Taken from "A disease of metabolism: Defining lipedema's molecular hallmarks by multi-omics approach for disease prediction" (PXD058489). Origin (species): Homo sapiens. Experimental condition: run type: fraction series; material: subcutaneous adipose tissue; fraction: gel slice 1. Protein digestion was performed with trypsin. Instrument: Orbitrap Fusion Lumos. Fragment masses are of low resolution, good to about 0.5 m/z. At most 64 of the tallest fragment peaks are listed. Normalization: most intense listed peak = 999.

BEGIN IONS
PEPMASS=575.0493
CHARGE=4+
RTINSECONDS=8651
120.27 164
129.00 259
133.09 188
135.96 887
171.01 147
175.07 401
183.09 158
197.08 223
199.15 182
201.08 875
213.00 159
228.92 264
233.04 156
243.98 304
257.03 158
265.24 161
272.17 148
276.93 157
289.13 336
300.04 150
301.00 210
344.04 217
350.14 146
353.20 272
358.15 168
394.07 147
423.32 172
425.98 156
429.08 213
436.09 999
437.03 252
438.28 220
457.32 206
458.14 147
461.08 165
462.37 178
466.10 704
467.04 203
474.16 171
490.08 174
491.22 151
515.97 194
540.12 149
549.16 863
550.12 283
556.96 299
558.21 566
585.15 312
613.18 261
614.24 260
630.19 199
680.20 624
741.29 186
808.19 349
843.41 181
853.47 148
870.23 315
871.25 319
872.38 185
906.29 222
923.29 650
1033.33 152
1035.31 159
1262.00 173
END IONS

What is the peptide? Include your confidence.
* RPVLFQEYLDIDQMIFNR: 0.99

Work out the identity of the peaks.
175.07 → y1
289.13 → y2
436.09 → y3
549.16 → y4
680.20 → y5
808.19 → y6
923.29 → y7
462.37 → y7++
353.20 → b3
466.10 → b4
613.18 → b5
741.29 → b6
870.23 → b7
1033.33 → b8
906.29 → y7-NH3
129.00 → a1
135.96 → Y immonium
437.03 → y3 isotope
467.04 → b4 isotope
550.12 → y4 isotope